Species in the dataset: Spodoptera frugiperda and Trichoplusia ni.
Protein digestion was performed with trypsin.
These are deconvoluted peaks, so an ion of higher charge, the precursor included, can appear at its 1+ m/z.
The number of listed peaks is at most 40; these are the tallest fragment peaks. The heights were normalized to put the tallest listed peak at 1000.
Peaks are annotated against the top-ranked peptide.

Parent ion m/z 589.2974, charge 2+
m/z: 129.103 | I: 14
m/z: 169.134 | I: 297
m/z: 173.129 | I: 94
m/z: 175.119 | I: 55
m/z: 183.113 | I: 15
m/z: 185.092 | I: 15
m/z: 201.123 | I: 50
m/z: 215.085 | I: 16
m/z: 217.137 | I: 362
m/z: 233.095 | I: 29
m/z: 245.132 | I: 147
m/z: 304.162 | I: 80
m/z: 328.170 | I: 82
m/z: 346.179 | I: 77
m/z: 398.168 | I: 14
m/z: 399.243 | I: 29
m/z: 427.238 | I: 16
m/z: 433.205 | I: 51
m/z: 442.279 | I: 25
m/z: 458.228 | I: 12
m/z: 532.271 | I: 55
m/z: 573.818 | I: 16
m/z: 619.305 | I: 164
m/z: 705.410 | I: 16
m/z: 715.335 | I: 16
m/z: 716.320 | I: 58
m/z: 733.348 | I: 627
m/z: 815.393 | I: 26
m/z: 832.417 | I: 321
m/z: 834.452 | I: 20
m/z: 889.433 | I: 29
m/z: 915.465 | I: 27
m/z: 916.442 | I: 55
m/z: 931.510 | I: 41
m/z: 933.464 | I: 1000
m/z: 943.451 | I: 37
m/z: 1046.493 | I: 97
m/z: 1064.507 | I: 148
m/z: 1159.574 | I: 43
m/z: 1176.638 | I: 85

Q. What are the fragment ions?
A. 175.119 = y1; 304.162 = y2; 433.205 = y3; 532.271 = y4; 619.305 = y5; 733.348 = y6; 832.417 = y7; 933.464 = y8; 1064.507 = y9; 245.132 = b2; 346.179 = b3; 715.335 = y6-H2O; 716.320 = y6-NH3; 815.393 = y7-NH3; 916.442 = y8-NH3; 458.228 = y8-H2O++; 1046.493 = y9-H2O; 328.170 = b3-H2O; 427.238 = b4-H2O; 217.137 = a2; 173.129 = int. TV-CO; 183.113 = int. TV-H2O; 201.123 = int. TV; 215.085 = int. MT-H2O; 233.095 = int. MT

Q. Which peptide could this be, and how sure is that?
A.
* LMTVNSVEER | 99%

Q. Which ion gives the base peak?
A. What appears at m/z 933.464 is y8, namely the last 8 residues (TVNSVEER), charge 1+.

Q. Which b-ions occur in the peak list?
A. b2 and b3.